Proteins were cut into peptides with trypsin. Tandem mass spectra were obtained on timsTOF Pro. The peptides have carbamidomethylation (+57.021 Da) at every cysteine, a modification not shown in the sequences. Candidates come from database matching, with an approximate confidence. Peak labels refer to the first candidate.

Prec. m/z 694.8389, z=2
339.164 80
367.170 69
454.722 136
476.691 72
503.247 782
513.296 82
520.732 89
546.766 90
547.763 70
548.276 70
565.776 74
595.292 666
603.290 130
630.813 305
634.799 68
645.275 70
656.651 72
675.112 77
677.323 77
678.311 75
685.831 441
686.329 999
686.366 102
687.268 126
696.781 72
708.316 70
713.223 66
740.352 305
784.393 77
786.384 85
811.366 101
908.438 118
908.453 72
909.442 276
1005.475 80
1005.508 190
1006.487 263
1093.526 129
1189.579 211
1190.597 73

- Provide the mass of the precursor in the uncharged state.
  1387.663 Da; that is (m/z − 1.00728) times 2.

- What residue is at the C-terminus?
  Arginine, R.

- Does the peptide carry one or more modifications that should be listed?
  No modification to report.

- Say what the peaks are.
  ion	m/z
y(5)	603.290
y(6) +H	740.352
y(8) +PA	908.453
y(8)²⁺	454.722
y(9) +P	1005.508
y(9)²⁺	503.247
y(10)²⁺ +S	546.766
y(11) +P	1189.579
y(11)²⁺	595.292
y(12)²⁺ +A	630.813
b(8)	786.384
prec-H2O²⁺	685.831
prec-NH3²⁺	686.329

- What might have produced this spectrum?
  {"QAPSPPAHSGFHR": "99%"}

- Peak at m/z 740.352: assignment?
  The identity of the m/z 740.352 peak is y(6): the last 6 residues (HSGFHR), charge 1+.

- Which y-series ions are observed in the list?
  y5, y6, y8, y9, y10, y11 and y12.

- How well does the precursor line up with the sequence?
  Theoretical m/z 694.8445; mass error -8.1 ppm.